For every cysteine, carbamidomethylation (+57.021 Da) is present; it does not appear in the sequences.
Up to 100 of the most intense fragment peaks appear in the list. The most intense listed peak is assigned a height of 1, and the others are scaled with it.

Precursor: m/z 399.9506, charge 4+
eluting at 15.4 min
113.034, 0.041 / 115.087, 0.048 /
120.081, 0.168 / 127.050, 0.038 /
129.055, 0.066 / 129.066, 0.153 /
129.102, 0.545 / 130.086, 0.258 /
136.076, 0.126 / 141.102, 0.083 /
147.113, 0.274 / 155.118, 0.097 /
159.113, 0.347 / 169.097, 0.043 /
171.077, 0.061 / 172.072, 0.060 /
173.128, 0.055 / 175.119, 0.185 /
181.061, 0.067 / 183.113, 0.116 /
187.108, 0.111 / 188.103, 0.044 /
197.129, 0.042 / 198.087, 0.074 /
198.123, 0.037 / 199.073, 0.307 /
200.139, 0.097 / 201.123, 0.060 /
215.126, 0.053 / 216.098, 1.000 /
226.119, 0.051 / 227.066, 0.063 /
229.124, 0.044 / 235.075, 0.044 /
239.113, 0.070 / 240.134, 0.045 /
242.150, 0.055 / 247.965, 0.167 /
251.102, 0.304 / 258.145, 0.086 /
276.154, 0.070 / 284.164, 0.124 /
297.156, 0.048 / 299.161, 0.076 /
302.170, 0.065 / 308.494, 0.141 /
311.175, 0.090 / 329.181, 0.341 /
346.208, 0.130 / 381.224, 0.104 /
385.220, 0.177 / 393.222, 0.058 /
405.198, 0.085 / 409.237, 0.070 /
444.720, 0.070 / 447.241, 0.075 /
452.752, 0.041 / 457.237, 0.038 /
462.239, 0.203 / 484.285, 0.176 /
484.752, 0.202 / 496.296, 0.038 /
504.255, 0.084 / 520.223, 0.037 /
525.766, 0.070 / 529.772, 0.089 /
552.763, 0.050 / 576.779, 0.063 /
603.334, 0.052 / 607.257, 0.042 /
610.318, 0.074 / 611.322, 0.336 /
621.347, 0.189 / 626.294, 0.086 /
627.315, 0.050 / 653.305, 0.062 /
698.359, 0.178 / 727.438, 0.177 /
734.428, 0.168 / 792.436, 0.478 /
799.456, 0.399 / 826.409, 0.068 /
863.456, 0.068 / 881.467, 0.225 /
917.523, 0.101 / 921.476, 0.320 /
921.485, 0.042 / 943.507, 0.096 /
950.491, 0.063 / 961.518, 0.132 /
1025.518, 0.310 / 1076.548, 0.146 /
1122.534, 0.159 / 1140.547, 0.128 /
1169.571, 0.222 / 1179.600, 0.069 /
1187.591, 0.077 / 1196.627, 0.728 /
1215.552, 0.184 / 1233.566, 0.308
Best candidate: TNIQDGSM[Oxidation]LHVTHK (99%)
Molecular formula: C66H109N21O23S | Precursor error: +0.4 ppm | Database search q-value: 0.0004 | Order not fixed by the main ion series: T1-N2, T12-H13
Peaks accounted for: 147.113 (y1); 385.220 (y3); 484.285 (y4); 621.347 (y5); 311.175 (y5(2+)); 734.428 (y6); 881.467 (y7); 484.752 (y8(2+)); 1025.518 (y9); 1140.547 (y10); 216.098 (b2); 329.181 (b3); 457.237 (b4); 129.102 (y1-18); 130.086 (y1-17); 603.334 (y5-18); 302.170 (y5-18(2+)); 863.456 (y7-18); 950.491 (y8-18); 452.752 (y8-64(2+)); 961.518 (y9-64); 504.255 (y9-18(2+)); 1076.548 (y10-64); 1122.534 (y10-18); 626.294 (y11-17(2+)); 198.087 (b2-18); 199.073 (b2-17); 188.103 (a2)

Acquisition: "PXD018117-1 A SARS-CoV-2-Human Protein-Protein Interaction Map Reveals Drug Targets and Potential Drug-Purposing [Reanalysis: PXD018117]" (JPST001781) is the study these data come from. Protease: trypsin. These spectra were measured on Q Exactive Plus.